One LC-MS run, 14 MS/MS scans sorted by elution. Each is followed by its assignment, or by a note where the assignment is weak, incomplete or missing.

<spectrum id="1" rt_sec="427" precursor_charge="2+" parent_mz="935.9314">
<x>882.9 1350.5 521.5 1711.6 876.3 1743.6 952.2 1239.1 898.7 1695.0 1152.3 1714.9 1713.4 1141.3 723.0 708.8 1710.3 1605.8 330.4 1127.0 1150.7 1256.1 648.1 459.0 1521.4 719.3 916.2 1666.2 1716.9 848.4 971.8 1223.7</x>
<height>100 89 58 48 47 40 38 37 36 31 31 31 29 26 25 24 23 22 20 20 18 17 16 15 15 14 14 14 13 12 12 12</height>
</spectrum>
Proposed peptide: [TMTpro]-TDSSQEAEAQANC[Carbamidomethyl]R (high)
Theoretical neutral mass: 1869.8448 Da | Precursor mass error: +1.9 ppm | Species: Mus musculus
Annotation: {"648.1": "y5", "719.3": "y6", "848.4": "y7", "952.2": "b6", "1152.3": "b8", "1223.7": "b9", "1350.5": "y12"}

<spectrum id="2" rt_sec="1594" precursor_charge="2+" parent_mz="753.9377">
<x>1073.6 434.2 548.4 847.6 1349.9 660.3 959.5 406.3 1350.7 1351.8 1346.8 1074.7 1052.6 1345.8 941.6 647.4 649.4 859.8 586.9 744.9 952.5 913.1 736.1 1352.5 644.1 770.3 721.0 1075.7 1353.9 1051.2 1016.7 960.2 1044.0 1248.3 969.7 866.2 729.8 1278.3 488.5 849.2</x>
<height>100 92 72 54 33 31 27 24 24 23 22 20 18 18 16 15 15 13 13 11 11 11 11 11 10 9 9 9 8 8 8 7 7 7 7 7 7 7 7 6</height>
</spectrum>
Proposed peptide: [TMTpro]-EPEPTTPK[TMTpro] (very high)
Theoretical neutral mass: 1505.8587 Da | Precursor mass error: +1.5 ppm | Species: Mus musculus
Annotation: {"406.3": "a1", "434.2": "b1", "548.4": "y2", "649.4": "y3", "660.3": "b3", "744.9": "precursor-H2O++", "847.6": "y5", "959.5": "b6", "1073.6": "y7", "1074.7": "y7 isotope"}

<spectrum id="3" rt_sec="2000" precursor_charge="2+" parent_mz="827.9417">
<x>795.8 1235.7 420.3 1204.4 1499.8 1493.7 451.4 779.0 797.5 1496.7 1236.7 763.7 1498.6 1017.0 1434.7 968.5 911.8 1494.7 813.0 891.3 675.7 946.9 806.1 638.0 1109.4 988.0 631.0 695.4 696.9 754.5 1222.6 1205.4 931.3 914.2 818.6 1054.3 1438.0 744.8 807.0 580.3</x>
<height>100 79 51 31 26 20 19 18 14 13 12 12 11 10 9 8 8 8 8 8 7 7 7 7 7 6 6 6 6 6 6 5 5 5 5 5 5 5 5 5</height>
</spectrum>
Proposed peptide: [TMTpro]-DPNLSEEDK[TMTpro] (high)
Theoretical neutral mass: 1653.8707 Da | Precursor mass error: -1.1 ppm | Species: Mus musculus
Annotation: {"420.3": "b1", "451.4": "y1", "695.4": "y3", "1204.4": "b8", "1205.4": "b8 isotope", "1235.7": "y8", "1236.7": "y8 isotope"}

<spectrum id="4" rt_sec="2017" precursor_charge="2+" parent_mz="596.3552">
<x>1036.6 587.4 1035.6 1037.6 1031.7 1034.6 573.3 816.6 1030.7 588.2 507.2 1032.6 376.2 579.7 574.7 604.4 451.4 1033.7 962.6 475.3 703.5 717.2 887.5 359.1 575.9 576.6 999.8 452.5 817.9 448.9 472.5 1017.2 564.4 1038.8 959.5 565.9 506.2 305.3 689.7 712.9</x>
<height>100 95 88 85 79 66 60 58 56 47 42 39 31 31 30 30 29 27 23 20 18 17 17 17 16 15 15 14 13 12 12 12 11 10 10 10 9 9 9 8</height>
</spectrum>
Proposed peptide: [TMTpro]-AVEVISNR (very high)
Theoretical neutral mass: 1190.6944 Da | Precursor mass error: +1.2 ppm | Species: Mus musculus
Annotation: {"359.1": "y6++ or y3-NH3", "376.2": "y3 or b1", "475.3": "b2", "587.4": "precursor-H2O++", "604.4": "b3", "703.5": "b4", "717.2": "y6", "816.6": "y7 or b5"}

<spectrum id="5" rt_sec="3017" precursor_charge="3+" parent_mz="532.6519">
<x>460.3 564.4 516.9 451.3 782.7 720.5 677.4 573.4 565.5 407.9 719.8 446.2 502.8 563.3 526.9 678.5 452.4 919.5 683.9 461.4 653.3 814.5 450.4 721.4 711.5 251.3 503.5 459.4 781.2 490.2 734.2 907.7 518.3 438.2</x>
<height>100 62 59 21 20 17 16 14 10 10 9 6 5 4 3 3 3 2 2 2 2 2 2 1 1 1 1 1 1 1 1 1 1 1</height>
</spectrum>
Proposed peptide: [TMTpro]-ANYEHIIK[TMTpro] (very high)
Theoretical neutral mass: 1594.9328 Da | Precursor mass error: +0.7 ppm | Species: Mus musculus
Annotation: {"407.9": "y4++", "451.3": "y1", "452.4": "y1 isotope", "460.3": "b5++", "516.9": "b6++", "526.9": "precursor-H2O+++", "564.4": "y2", "565.5": "y2 isotope", "573.4": "b7++", "677.4": "y3", "678.5": "y3 isotope", "919.5": "b5"}

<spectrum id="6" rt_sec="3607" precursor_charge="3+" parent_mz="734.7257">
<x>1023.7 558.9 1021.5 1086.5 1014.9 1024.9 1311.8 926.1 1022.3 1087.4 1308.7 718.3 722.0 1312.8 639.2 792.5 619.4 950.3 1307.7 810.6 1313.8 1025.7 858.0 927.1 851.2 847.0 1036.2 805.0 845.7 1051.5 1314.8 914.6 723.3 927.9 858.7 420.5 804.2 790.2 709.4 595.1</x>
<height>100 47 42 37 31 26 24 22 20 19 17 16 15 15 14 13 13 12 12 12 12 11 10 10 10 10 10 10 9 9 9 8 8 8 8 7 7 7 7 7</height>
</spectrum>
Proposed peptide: [TMTpro]-QGELLRDPAQC[Carbamidomethyl]AAIAER (very high)
Theoretical neutral mass: 2201.1547 Da | Precursor mass error: +0.2 ppm | Species: Mus musculus
Annotation: {"558.9": "b7++", "619.4": "b3", "790.2": "y7", "792.5": "y14++", "845.7": "b5", "858.0": "b13++", "914.6": "b14++", "950.3": "b15++", "1014.9": "b16++", "1086.5": "y10", "1087.4": "y10 isotope"}

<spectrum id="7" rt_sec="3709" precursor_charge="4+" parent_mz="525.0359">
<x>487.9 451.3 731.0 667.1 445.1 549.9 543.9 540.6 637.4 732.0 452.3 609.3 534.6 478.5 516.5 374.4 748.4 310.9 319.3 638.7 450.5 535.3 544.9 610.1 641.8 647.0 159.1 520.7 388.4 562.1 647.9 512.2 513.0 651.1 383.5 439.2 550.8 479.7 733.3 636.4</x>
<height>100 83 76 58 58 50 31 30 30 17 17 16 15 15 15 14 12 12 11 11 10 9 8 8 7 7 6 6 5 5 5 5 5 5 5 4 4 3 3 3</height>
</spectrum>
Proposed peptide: [TMTpro]-YPIRDHMDQWK[TMTpro] (high)
Theoretical neutral mass: 2096.1123 Da | Precursor mass error: +1.1 ppm | Species: Mus musculus
Annotation: {"159.1": "Imm-W", "319.3": "y2++", "445.1": "b8+++", "451.3": "y1", "452.3": "y1 isotope", "487.9": "b9+++", "520.7": "precursor-H2O++++", "543.9": "b6++", "549.9": "b10+++", "609.3": "b7++", "637.4": "y2", "667.1": "b8++", "731.0": "b9++", "748.4": "y3-NH3"}

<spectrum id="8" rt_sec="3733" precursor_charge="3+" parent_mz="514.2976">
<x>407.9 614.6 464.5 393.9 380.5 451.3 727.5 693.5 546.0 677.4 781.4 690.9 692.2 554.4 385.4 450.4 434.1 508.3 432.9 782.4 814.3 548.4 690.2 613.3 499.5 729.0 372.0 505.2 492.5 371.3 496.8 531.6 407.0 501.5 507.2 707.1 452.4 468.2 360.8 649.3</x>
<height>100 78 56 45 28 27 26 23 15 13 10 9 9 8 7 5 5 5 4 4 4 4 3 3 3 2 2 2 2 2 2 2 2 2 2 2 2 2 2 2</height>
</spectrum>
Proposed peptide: [TMTpro]-EGWHLYK[TMTpro] (very high)
Theoretical neutral mass: 1539.8695 Da | Precursor mass error: +1.0 ppm | Species: Mus musculus
Annotation: {"407.9": "b4++", "432.9": "y4++", "451.3": "y1", "452.4": "y1 isotope", "464.5": "b5++", "546.0": "b6++", "554.4": "y6++", "614.6": "y2", "677.4": "b3", "727.5": "y3", "814.3": "b4"}

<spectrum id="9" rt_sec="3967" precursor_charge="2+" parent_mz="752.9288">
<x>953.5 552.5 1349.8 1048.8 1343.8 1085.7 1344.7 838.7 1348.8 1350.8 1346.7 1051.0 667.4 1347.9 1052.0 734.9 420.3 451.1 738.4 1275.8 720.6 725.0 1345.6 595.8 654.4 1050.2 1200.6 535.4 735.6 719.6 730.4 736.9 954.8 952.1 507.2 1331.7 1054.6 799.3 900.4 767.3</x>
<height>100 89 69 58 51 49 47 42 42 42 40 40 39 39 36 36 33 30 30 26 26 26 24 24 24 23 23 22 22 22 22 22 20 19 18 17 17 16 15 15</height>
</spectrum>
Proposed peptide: [TMTpro]-DSFLADTK[TMTpro] (very high)
Theoretical neutral mass: 1503.8430 Da | Precursor mass error: +0.0 ppm
Annotation: {"420.3": "b1", "451.1": "y1", "507.2": "b2", "535.4": "y2-NH3", "552.5": "y2", "654.4": "b3", "667.4": "y3", "720.6": "y4-H2O", "738.4": "y4", "767.3": "b4", "838.7": "b5", "953.5": "b6", "1054.6": "b7", "1085.7": "y7"}

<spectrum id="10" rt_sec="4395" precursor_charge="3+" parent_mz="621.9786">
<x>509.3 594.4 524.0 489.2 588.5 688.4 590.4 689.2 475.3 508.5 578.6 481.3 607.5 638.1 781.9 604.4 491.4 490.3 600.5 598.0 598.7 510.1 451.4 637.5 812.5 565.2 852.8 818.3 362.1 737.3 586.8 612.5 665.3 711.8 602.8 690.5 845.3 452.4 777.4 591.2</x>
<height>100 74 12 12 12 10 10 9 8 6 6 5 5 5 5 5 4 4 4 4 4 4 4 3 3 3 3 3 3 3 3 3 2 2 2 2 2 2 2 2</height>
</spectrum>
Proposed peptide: [TMTpro]-QTMFYAEVTDAQR (high)
Theoretical neutral mass: 1862.9157 Da | Precursor mass error: -0.9 ppm | Species: Mus musculus
Annotation: {"489.2": "y4", "490.3": "y4 isotope", "524.0": "b6++", "588.5": "b7++", "590.4": "y5", "591.2": "y5 isotope", "600.5": "y10++", "665.3": "b3", "688.4": "b9++", "812.5": "b4", "818.3": "y7"}

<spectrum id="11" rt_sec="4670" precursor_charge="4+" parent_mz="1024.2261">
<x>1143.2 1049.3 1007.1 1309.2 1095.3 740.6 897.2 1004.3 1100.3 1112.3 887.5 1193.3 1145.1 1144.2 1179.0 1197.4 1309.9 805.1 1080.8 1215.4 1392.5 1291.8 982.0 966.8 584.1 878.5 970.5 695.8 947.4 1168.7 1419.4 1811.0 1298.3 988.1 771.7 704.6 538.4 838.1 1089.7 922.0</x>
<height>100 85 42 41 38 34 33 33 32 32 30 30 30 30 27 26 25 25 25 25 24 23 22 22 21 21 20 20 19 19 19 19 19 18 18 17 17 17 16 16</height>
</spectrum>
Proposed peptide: [TMTpro]-GEASVTNDNQSESSVSTPSASFEPDVC[Carbamidomethyl]ENPESK[TMTpro] (low)
Annotation: {"538.4": "y2", "704.6": "b11++", "878.5": "y5", "1049.3": "y16++", "1143.2": "y18++"}

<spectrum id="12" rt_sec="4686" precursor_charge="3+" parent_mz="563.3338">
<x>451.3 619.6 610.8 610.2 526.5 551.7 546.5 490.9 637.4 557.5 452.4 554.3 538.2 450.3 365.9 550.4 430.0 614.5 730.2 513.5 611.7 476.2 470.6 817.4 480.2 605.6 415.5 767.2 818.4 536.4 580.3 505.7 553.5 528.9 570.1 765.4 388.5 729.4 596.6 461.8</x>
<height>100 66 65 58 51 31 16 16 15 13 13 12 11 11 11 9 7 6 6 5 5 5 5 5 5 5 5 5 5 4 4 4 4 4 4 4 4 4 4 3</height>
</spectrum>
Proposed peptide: [TMTpro]-LQALQTDYK[TMTpro] (very high)
Theoretical neutral mass: 1686.9802 Da | Precursor mass error: -0.4 ppm | Species: Mus musculus
Annotation: {"365.9": "b4++", "430.0": "b5++", "451.3": "y1", "452.4": "y1 isotope", "536.4": "y6++", "538.2": "b7++", "546.5": "b2", "557.5": "precursor-H2O+++", "614.5": "y2", "619.6": "b8++", "729.4": "y3"}

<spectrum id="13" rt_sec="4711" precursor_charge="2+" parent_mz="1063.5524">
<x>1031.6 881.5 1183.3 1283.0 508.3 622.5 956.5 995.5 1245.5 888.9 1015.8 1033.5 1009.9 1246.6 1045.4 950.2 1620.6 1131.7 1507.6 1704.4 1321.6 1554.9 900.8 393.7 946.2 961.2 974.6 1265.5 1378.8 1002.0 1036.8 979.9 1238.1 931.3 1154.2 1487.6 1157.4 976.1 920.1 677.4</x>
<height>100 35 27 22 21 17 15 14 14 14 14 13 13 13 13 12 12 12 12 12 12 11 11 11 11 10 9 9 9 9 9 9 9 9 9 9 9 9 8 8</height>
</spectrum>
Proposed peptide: [TMTpro]-GIM[Oxidation]EEDSYPYIGK[TMTpro] (high)
Theoretical neutral mass: 2125.0899 Da | Precursor mass error: +0.2 ppm | Species: Mus musculus
Annotation: {"508.3": "y2", "622.5": "b3", "881.5": "y5", "995.5": "b6", "1131.7": "y7", "1245.5": "b8", "1246.6": "y8", "1487.6": "b10-H2O"}

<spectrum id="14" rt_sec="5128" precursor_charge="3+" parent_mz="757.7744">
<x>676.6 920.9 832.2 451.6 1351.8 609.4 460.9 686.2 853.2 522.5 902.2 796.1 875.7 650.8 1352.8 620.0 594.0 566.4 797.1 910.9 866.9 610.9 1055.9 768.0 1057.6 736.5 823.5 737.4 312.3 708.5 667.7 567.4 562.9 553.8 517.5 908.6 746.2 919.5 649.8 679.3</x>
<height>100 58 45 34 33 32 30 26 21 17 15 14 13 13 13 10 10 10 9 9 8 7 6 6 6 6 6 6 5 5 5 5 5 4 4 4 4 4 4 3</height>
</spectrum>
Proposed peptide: [TMTpro]-TIILYDTNLPDVSAK[TMTpro] (very high)
Theoretical neutral mass: 2270.3019 Da | Precursor mass error: -0.2 ppm | Species: Mus musculus
Annotation: {"451.6": "y1", "460.9": "y6++", "517.5": "y7++", "522.5": "y2", "562.9": "b7++", "609.4": "y3", "610.9": "b8-H2O++", "620.0": "b8++", "667.7": "b9-H2O++", "676.6": "b9++", "708.5": "y4", "832.2": "b12++", "866.9": "b13-H2O++", "875.7": "b13++", "902.2": "b14-H2O++", "908.6": "b5", "910.9": "b14++", "920.9": "y6", "1351.8": "b9", "1352.8": "b9 isotope"}

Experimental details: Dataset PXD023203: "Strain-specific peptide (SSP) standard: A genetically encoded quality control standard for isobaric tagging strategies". The biological material was derived from Mus musculus. The sample: material: liver; mixed channels: liver from 8 mouse strains (129S1/SvImJ, A/J, C57BL/6J, CAST/EiJ, NOD/ShiLtJ, NZO/HlLtJ, PWK/PhJ, WSB/EiJ). The digesting enzyme was trypsin. Data were collected with CID fragmentation on Orbitrap Eclipse. Fragment masses are of low resolution, good to about 0.5 m/z.